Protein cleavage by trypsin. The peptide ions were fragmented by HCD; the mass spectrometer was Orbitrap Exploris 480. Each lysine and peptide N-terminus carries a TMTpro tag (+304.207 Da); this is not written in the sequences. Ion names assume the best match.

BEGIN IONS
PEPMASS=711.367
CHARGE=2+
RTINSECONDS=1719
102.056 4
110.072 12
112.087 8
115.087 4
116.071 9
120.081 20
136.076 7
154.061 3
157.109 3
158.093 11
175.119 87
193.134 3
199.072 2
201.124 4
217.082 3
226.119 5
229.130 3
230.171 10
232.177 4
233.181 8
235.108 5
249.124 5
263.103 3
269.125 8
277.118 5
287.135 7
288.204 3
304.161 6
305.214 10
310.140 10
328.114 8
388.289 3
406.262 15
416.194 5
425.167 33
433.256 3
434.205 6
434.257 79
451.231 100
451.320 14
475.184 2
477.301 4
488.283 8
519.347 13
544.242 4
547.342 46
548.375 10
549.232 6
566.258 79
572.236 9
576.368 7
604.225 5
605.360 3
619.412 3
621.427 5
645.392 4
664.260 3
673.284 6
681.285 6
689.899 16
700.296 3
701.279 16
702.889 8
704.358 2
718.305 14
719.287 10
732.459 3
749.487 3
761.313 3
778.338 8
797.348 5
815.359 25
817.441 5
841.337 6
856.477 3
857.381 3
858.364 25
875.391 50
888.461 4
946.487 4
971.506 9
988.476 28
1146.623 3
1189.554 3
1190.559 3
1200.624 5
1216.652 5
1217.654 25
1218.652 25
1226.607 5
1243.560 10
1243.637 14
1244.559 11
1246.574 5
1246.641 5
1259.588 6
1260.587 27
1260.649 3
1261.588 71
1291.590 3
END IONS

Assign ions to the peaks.
175.119  y1
304.161  y2
451.231  y3
566.258  y4
681.285  y5
778.338  y6
875.391  y7
988.476  y8
434.257  b1
547.342  b2
856.477  b5
971.506  b6
157.109  y1-H2O
158.093  y1-NH3
287.135  y2-NH3
434.205  y3-NH3
549.232  y4-NH3
664.260  y5-NH3
761.313  y6-NH3
857.381  y7-H2O
858.364  y7-NH3
406.262  a1
519.347  a2
235.108  internal-DF-CO
249.124  internal-FE-CO
263.103  internal-DF
277.118  internal-FE
310.140  internal-PPD
328.114  internal-PDD
425.167  internal-PPDD
475.184  internal-PDDF
572.236  internal-PPDDF
604.225  internal-PDDFE
701.279  internal-PPDDFE
102.056  immonium E
112.087  immonium R-NH3
120.081  immonium F
305.214  intact tag

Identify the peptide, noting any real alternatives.
EIPPDDFER (confidence 99%)

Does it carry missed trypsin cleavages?
No.

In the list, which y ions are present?
y1, y2, y3, y4, y5, y6, y7 and y8.

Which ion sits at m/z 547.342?
What appears at m/z 547.342 is b2, namely the first 2 residues (EI), charge 1+.

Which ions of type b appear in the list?
b1, b2, b5 and b6.